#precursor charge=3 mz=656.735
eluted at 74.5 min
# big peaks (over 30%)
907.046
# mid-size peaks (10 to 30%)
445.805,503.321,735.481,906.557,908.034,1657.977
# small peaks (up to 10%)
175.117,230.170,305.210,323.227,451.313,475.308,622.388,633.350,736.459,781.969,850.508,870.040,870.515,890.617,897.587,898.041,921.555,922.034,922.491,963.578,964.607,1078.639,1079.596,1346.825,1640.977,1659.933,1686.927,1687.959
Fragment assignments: [(445.805, "y5++"), (503.321, "y6++"), (735.481, "b4"), (175.117, "y1"), (963.578, "b6"), (622.388, "b3"), (890.617, "y5"), (1346.825, "y9")]
Peptide matches:
1. [TMTpro]-GLFIIDDK[TMTpro]GILR (confidence 90%)
PTMs: a TMTpro tag on the N-terminus and a TMTpro tag on K8; Elemental formula: C79[13C]14H156N18[15N]4O23; Monoisotopic mass: 1967.2065 Da; Bonds covered: 5 of 11; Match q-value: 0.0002; Stretches of unproven order: G1-F3, I5-D6, K8-L11

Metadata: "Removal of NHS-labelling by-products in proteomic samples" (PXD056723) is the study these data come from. The study's record names Homo sapiens and Bos taurus. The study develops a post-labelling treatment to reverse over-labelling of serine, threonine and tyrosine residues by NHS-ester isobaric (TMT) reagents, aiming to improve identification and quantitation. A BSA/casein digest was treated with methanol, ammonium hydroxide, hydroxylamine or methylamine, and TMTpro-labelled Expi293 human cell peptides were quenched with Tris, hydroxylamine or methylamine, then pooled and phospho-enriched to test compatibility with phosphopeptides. Conditions of this sample: strain: Expi293; material: cell line tryptic peptides; treatment: Tris quench. The protease here was trypsin. Measured on Orbitrap Ascend (HCD).